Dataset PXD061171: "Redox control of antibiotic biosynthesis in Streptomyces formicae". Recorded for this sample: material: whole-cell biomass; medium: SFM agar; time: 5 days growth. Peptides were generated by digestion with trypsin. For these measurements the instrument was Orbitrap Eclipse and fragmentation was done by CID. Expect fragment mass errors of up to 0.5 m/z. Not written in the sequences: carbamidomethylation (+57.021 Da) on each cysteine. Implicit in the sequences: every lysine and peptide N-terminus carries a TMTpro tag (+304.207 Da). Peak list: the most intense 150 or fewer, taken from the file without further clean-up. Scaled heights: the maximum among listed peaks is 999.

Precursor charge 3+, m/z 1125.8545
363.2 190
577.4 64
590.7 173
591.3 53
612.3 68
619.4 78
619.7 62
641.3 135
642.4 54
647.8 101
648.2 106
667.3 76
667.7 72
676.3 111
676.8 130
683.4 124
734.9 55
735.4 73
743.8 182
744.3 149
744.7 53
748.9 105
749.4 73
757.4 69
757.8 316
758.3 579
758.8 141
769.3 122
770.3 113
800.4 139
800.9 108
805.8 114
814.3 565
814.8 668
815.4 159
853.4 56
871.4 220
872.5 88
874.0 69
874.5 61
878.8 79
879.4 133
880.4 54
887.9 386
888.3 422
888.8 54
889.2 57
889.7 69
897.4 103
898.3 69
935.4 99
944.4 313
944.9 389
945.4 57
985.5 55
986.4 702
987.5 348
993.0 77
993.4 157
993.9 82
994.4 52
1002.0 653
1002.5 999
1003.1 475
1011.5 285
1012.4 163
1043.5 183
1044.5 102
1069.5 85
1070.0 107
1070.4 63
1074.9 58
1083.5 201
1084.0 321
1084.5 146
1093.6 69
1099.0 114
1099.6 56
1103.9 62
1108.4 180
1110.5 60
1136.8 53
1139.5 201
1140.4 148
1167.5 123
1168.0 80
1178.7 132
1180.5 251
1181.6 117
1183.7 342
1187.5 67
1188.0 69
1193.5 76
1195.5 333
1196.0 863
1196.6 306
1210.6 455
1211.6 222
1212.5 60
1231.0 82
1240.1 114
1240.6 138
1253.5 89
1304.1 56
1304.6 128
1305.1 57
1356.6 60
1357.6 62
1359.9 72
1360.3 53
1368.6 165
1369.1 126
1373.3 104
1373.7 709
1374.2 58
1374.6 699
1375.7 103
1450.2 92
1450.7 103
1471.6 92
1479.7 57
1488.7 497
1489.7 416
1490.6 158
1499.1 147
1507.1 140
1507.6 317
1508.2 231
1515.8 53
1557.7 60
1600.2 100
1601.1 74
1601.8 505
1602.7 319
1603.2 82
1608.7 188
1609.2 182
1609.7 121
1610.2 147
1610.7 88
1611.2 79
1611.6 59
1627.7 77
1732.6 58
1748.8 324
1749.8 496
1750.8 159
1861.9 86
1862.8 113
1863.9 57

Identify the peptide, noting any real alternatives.
GSYASTDGHGGGYIFLDYAQNQQYDSTR - 0.99

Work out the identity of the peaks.
y3 (363.2), y5 (641.3), y6 (769.3), y7 (897.4), y8 (1011.5), y9 (1139.5), y10 (1210.6), y11 (1373.7), y12 (1488.7), y13 (1601.8), y14 (1748.8), y15 (1861.9), y18++ (1070.0), y21++ (1196.0), b3 (612.3), b4 (683.4), b6 (871.4), b7 (986.4), b8 (1043.5), b9 (1180.5), b9++ (590.7), b10++ (619.4), b11++ (647.8), b12++ (676.3), b13++ (757.8), b14 (1627.7), b14++ (814.8), b15++ (888.3), b16++ (944.9), b17++ (1002.5), b18++ (1084.0), b21++ (1240.1), b24++ (1450.2), b25++ (1507.1), y11-NH3 (1356.6), b6-H2O (853.4), b16-H2O++ (935.4), b17-H2O++ (993.0), y5 isotope (642.4), b6 isotope (872.5), y7 isotope (898.3), b7 isotope (987.5), y8 isotope (1012.4), b8 isotope (1044.5), y9 isotope (1140.4), b9 isotope (1181.6), y10 isotope (1211.6), y11-NH3 isotope (1357.6), y12 isotope (1489.7), y13 isotope (1602.7), y15 isotope (1862.8)

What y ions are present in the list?
y3, y5, y6, y7, y8, y9, y10, y11, y12, y13, y14, y15, y18 and y21.

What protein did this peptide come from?
Extracellular small neutral protease (KY5_4170, A0A291QC92), residues 127 to 154.

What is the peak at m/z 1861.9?
The peak at m/z 1861.9 is the ion y15, which here means the last 15 residues (IFLDYAQNQQYDSTR), charge 1+.

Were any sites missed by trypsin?
Zero.